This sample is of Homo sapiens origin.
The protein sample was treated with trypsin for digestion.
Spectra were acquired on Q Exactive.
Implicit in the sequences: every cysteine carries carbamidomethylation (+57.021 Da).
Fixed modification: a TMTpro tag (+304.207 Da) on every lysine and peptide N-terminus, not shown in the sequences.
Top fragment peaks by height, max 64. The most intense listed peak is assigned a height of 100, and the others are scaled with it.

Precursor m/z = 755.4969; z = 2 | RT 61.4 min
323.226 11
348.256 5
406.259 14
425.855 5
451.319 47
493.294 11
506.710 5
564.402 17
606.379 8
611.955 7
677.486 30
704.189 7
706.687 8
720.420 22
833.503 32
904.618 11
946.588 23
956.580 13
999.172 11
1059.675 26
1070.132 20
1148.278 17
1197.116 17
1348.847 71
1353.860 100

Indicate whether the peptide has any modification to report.
Nope.

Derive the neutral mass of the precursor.
Mass (neutral) 1508.979 Da, computed as (m/z − 1.00728) × 2.

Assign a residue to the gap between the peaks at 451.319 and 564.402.
Delta = 113.083; match: leucine or isoleucine (L/I) (residue mass 113.084).

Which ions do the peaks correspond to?
451.319 y1 +K; 564.402 y2 +I; 677.486 y3 +L; 904.618 y5 +NI; 406.259 b1 +T; 493.294 b2 +S; 606.379 b3 +L; 720.420 b4 +N; 833.503 b5 +I; 946.588 b6 +L; 1059.675 b7 +I

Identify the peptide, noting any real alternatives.
TSLNILIK
Conf.: secure, 99%
Alternative assignments: none in contention

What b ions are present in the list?
b1, b2, b3, b4, b5, b6 and b7.